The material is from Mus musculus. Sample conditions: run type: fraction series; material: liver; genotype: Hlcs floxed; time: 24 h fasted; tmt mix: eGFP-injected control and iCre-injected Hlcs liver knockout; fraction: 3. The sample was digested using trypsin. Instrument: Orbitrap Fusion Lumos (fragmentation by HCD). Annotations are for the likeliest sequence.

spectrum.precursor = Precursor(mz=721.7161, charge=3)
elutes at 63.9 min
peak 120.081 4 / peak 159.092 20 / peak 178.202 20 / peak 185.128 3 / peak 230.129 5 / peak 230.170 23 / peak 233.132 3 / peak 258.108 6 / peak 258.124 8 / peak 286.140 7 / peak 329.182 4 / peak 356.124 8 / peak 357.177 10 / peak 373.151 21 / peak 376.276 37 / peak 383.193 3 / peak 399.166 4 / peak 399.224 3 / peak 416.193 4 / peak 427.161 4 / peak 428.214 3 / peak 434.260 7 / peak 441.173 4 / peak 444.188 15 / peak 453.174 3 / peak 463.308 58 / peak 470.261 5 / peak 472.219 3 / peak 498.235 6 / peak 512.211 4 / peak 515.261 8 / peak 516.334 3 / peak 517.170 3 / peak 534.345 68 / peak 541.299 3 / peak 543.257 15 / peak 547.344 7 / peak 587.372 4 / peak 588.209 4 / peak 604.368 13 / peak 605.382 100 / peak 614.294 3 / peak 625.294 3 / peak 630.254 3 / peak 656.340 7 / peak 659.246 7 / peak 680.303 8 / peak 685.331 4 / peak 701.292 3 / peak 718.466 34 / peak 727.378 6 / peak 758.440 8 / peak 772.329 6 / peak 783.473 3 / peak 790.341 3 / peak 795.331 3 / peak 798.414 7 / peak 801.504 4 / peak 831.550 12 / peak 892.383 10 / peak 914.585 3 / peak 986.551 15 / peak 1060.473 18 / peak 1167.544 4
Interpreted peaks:
y1	376.276
y2	463.308
y3	534.345
y4	605.382
y5	718.466
y6	831.550
b2	258.124
b3	373.151
b4	444.188
b5	543.257
b6	656.340
b7	727.378
b8	798.414
y3-H2O	516.334
y4-H2O	587.372
y7-CH4SO	914.585
b13-H2O	1167.544
a2	230.129
a4	416.193
a5	515.261
internal IA	185.128
internal ADA	258.108
internal DAV	286.140
internal ADAV	357.177
internal DAVI	399.224
imm W	159.092
tag ion	230.170
Candidate sequences:
1. WADAVIAAGGDGTM(+15.99)LLAASK(+229.16): 99%
PTMs: oxidation on M14 and a TMT 6/10/11-plex tag on K20
Molecular formula: C92[13C]4H156N23[15N]O30S
Theoretical neutral mass: 2162.1244 Da
Bond coverage: 13 of 19
Source protein: NAD kinase 2, mitochondrial (Nadk2, Q8C5H8)
Protein positions: 139-158
Neutral mass: 2162.126 Da
Order not fixed by the main ion series: W1-A2, G9-M14